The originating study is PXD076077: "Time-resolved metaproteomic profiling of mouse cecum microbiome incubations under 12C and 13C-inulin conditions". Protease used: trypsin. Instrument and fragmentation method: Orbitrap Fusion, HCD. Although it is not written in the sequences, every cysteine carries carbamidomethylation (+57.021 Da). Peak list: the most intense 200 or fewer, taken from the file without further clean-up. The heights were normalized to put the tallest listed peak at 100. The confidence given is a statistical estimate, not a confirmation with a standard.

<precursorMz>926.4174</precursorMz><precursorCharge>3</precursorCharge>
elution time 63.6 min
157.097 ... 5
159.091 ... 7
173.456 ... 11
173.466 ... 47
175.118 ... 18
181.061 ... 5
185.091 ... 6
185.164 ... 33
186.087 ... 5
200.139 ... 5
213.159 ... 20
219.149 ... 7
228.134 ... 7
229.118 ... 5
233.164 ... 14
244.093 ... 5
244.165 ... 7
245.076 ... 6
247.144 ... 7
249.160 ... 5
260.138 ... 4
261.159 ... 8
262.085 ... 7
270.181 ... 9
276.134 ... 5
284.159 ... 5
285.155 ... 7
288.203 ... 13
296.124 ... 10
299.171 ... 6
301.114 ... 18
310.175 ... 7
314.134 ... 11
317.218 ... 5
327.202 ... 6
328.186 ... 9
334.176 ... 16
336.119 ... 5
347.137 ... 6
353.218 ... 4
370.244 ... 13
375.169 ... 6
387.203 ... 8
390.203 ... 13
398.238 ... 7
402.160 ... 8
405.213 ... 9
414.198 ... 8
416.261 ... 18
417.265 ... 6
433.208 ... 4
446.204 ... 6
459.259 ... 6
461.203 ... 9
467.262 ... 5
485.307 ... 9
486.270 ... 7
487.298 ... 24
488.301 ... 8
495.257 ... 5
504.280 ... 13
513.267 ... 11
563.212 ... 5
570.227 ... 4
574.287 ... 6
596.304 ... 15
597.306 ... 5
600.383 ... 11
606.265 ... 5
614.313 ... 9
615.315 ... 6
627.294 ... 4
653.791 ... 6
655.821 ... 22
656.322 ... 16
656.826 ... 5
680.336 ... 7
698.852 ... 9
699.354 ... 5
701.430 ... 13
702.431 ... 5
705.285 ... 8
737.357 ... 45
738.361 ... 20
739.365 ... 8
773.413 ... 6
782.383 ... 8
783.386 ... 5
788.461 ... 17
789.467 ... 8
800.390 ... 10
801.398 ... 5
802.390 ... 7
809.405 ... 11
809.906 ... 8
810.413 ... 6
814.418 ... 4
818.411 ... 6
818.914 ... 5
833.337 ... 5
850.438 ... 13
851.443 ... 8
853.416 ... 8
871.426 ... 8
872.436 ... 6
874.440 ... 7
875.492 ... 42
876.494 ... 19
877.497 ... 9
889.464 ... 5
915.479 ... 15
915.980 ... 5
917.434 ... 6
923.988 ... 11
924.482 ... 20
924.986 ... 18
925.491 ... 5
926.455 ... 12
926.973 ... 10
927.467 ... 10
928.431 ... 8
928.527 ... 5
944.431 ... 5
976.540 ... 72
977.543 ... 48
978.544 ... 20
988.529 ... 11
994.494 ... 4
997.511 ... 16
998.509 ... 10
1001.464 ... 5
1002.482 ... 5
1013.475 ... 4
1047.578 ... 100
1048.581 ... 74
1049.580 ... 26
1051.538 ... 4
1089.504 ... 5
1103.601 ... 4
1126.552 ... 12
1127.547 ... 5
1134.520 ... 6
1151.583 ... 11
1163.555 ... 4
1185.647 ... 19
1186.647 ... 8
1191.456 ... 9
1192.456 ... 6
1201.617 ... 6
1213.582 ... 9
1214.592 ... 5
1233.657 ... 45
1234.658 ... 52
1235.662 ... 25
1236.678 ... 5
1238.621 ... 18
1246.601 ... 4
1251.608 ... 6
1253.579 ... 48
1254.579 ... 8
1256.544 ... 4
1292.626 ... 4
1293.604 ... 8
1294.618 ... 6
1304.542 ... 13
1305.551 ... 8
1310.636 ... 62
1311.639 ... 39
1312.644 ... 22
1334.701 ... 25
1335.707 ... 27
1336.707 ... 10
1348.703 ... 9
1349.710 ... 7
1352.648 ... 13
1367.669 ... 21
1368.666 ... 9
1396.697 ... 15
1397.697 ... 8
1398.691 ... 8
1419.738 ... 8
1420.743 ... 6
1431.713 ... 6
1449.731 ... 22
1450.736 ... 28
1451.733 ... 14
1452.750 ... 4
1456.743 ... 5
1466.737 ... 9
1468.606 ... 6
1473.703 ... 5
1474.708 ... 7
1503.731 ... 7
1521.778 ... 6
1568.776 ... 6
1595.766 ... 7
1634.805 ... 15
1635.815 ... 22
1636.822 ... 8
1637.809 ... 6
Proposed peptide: SSMQEAAQNDELYPSEFLGGQNAYK, 90%
PTMs: none
Formula: C119H177N31O44S
Calculated monoisotopic mass: 2776.2286 Da
Mass error: +0.6 ppm
Share of listed intensity explained: 17%
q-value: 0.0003
Measured neutral mass: 2776.230 Da
Annotated peaks:
310.175  y_2
495.257  y_4
680.336  y_6
737.357  y_7
850.438  y_8
997.511  y_9
1126.552  y_10
1213.582  y_11
1310.636  y_12
655.821  y_12(2+)
1473.703  y_13
563.212  b_5
705.285  b_7
833.337  b_8
1191.456  b_11
1304.542  b_12
1292.626  y_12-H2O
1293.604  y_12-NH3
1568.776  y_14-H2O
656.322  y_12(2+) iso1
656.826  y_12(2+) iso2
738.361  y_7 iso1
739.365  y_7 iso2
851.443  y_8 iso1
998.509  y_9 iso1
1127.547  y_10 iso1
1192.456  b_11 iso1
1214.592  y_11 iso1
1294.618  y_12-NH3 iso1
1305.551  b_12 iso1
1311.639  y_12 iso1
1312.644  y_12 iso2
1474.708  y_13 iso1